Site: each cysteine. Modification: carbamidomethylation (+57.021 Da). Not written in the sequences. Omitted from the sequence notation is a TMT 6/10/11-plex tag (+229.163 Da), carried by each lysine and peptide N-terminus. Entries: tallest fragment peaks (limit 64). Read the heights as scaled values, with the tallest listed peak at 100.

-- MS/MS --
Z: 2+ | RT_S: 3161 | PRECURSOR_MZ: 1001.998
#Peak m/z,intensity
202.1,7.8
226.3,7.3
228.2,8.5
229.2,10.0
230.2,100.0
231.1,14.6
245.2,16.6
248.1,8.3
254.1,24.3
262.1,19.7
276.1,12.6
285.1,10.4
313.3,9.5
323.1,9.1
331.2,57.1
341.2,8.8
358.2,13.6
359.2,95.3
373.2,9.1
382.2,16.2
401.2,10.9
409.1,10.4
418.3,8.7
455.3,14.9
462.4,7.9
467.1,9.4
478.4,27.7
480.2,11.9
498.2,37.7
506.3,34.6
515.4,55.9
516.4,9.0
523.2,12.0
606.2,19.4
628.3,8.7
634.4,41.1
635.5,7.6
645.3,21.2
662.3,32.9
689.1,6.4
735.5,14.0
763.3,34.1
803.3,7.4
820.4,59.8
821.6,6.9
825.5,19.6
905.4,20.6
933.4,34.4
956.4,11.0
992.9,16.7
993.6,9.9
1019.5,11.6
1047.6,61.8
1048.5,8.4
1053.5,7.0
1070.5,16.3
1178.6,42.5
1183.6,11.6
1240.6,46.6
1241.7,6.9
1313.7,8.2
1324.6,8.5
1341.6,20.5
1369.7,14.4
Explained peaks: 245.2: y2-NH3 | 262.1: y2 | 331.2: a1 | 359.2: b1 | 401.2: y4-NH3 | 418.3: y4 | 478.4: a2 | 498.2: y5-NH3 | 506.3: b2 | 515.4: y5 | 516.4: y5+i | 606.2: a3 | 634.4: b3 | 635.5: b3+i | 645.3: y6-NH3 | 662.3: y6 | 735.5: a4 | 763.3: b4 | 803.3: b5-NH3 | 820.4: b5 | 825.5: y7 | 905.4: a6 | 933.4: b6 | 956.4: y8 | 992.9: precursor-H2O(2+) | 1019.5: a7 | 1047.6: b7 | 1048.5: b7+i | 1053.5: y9-NH3 | 1070.5: y9 | 1178.6: b8 | 1183.6: y10 | 1240.6: y11 | 1241.7: y11+i | 1324.6: b9-NH3 | 1341.6: b9 | 1369.7: y12
ID: EFQEGLNMYFPGVSR
Match probability: 99%
Mods: only the fixed ones | Calculated mass: 2001.9821 Da | Cleavages seen: 12 of 14 | Source protein: Cholinesterase (Bche, Q03311) | Protein positions: 378-392 | Neutral mass: 2001.981 Da | Stretches of unproven order: G12-V13, S14-R15

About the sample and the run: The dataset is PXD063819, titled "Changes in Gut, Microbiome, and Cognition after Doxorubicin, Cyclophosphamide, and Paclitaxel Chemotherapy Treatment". Sample origin: Mus musculus. Protein reduced, alkylated, chloroform/methanol extracted, trypsin digested, TMT 10-plex labelled and pooled; high-pH reversed-phase fractionation into 18 super-fractions; nanoLC C18 on Orbitrap Eclipse with SPS-MS3 reporter quantification. The digesting enzyme was trypsin. Note that the instrument was Orbitrap Eclipse. MS2 resolution: low (0.5 m/z tolerance).